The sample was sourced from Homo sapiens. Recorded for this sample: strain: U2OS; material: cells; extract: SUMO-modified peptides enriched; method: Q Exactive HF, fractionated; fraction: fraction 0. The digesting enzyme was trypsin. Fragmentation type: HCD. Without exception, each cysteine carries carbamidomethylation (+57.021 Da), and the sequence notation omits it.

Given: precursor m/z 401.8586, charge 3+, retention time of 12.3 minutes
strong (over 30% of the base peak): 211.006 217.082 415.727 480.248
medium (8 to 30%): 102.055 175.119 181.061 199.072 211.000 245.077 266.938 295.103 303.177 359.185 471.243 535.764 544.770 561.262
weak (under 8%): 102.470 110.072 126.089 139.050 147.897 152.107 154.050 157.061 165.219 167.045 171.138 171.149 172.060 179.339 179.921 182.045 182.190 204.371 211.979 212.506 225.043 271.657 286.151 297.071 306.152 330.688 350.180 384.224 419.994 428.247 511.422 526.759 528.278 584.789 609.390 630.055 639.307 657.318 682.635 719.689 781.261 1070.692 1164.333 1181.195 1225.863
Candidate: DEELREEQR
Posterior probability: 99%
Calculated monoisotopic mass: 1202.5527 Da; Precursor error: +1.0 ppm; Share of listed intensity explained: 62%; Organism: Homo sapiens; Residues whose order the peaks leave open: none
Assignments:
ion	m/z
y1 +R	175.119
y2 +Q	303.177
y4 +EE	561.262
y5++ +R	359.185
y6++ +L	415.727
y7++ +E	480.248
y8++ +E	544.770
b2 +DE	245.077
y2-NH3	286.151
y5-H2O++	350.180
y7-H2O++	471.243
y8-H2O++	535.764
a2	217.082
int. EELR	528.278
imm E	102.055